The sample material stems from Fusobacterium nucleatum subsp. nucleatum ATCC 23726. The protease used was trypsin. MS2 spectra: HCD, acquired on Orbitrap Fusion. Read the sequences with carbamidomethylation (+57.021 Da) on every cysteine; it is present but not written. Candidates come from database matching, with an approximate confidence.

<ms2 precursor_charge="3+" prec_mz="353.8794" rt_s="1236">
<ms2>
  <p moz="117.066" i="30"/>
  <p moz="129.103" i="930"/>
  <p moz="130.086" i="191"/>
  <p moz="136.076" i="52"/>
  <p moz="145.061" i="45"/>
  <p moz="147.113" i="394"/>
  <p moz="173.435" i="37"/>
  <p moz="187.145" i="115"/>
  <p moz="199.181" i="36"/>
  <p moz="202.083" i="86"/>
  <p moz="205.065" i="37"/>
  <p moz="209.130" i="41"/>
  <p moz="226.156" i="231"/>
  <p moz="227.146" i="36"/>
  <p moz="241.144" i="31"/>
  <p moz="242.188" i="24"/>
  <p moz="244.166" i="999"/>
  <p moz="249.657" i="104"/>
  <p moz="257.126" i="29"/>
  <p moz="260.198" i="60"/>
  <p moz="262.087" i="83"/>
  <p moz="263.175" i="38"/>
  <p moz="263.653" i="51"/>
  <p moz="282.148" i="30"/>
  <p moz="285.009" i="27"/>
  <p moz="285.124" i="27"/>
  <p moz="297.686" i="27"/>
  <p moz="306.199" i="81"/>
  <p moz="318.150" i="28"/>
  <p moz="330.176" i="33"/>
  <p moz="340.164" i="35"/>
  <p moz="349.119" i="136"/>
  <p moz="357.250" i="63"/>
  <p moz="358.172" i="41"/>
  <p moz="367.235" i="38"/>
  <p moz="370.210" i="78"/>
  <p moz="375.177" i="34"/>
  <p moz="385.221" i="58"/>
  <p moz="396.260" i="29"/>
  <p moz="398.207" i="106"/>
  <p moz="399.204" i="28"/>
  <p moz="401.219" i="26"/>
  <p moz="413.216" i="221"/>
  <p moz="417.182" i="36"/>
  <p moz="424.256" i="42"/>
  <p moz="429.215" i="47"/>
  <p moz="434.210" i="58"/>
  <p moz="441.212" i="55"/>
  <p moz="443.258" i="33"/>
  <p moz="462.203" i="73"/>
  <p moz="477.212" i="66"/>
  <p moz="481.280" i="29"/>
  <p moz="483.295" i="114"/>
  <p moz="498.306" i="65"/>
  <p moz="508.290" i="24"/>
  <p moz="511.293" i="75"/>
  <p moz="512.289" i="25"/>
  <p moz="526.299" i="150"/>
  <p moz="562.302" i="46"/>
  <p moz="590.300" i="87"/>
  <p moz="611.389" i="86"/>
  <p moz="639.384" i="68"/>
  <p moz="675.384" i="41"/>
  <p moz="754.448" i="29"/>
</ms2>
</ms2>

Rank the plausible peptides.
IKSGGM(ox)LIPK
ID confidence: 0.99
Alternatives: -

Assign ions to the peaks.
mz,ion
129.103,y(1)-H2O
130.086,y(1)-NH3
147.113,y(1)
202.083,int SGG
226.156,y(2)-H2O
242.188,b(2)
244.166,y(2)
262.087,int GGM(ox)
318.150,int GM(ox)L
330.176,int KSGG
349.119,int SGGM(ox)
357.250,y(3)
401.219,y(8)-NH3++
443.258,b(5)
526.299,b(6)-CH4SO
562.302,a(6)
590.300,b(6)
639.384,b(7)-CH4SO
754.448,y(8)-CH4SO